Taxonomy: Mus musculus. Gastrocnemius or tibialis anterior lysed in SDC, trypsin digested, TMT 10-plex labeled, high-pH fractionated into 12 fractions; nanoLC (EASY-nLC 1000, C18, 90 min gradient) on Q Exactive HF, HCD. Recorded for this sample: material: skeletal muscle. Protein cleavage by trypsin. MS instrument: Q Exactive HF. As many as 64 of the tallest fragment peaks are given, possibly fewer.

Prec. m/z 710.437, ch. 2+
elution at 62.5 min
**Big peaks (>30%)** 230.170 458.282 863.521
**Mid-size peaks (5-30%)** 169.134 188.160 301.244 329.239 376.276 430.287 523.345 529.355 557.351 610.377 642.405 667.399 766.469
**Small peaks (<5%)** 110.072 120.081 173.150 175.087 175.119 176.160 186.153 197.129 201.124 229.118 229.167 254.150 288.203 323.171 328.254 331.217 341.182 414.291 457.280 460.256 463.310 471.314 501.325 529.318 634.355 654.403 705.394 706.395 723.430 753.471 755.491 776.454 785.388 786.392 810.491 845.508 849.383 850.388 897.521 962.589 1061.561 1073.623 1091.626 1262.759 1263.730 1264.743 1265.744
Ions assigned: y1+ +K[TMT6plex] at 376.276; y2+ +F at 523.345; y3+ +S at 610.377; y4+ +G at 667.399; y5+ +V at 766.469; y6+ +P at 863.521; y7+ +V at 962.589; y8+ +E at 1091.626; b1+ +[TMT6plex]-V at 329.239; b2+ +E at 458.282; b3+ +V at 557.351; b4+ +P at 654.403; b5+ +V at 753.471; b6+ +G at 810.491; b7+ +S at 897.521; y6-H2O+ at 845.508; y8-H2O+ at 1073.623; a1+ at 301.244; a2+ at 430.287; a3+ at 529.355; int VP-CO at 169.134; int VP at 197.129; int EV-CO at 201.124; int EV at 229.118; int PVG at 254.150; int PVGS at 341.182; imm(F) at 120.081; whole tag at 230.170
Top hit: [TMT6plex]-VEVPVGSFK[TMT6plex]
Estimated confidence: secure
Alternative assignments: -
Modifications: a TMT 6/10/11-plex tag on the N-terminus and a TMT 6/10/11-plex tag on K9; Elemental formula: C61[13C]8H112N12[15N]2O17; Monoisotopic mass: 1418.8539 Da; Explained intensity: 82%; Cleavages seen: 8 of 8; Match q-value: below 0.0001; Protein: Plectin (Plec, Q9QXS1); Residues the ladder does not order: none